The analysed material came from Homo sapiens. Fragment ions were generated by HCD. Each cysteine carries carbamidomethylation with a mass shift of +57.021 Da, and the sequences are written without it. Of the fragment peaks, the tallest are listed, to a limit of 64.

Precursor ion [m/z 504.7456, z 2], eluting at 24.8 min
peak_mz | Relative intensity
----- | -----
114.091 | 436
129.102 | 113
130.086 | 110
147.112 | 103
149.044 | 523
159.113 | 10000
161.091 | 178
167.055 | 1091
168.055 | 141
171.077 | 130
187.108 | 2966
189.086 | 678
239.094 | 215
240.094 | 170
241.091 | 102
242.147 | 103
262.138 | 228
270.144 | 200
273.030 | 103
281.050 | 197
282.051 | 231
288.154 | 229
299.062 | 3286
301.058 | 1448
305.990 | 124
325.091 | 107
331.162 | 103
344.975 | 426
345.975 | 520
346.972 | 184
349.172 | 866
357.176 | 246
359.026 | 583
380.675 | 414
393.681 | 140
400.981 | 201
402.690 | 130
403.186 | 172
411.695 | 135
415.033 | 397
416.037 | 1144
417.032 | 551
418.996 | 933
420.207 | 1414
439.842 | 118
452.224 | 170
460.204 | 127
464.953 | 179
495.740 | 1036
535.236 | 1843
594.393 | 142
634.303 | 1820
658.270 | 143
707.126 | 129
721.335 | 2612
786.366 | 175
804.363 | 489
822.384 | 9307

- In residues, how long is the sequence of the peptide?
  10 residues in total.

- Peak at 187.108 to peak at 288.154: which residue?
  They sit 101.046 apart, and that matches threonine (T) (residue mass 101.048).

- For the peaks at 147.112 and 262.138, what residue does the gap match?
  The gap amounts to 115.026; the matching residue is aspartate (D) at residue mass 115.027.

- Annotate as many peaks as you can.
  y1-H2O	129.102
y1-NH3	130.086
y1	147.112
a2	159.113
int. TS-CO	161.091
int. TS-H2O	171.077
b2	187.108
int. TS	189.086
y2	262.138
b3-H2O	270.144
b3	288.154
y3-H2O	331.162
y3	349.172
b4-H2O	357.176
y8-H2O^2+	402.690
y4-NH3	403.186
y8^2+	411.695
y4	420.207
y9-H2O^2+	452.224
precursor-H2O^2+	495.740
y5	535.236
y6	634.303
y7	721.335
y8	822.384

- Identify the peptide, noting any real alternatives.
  {"SVTSVDASDK": "99%"}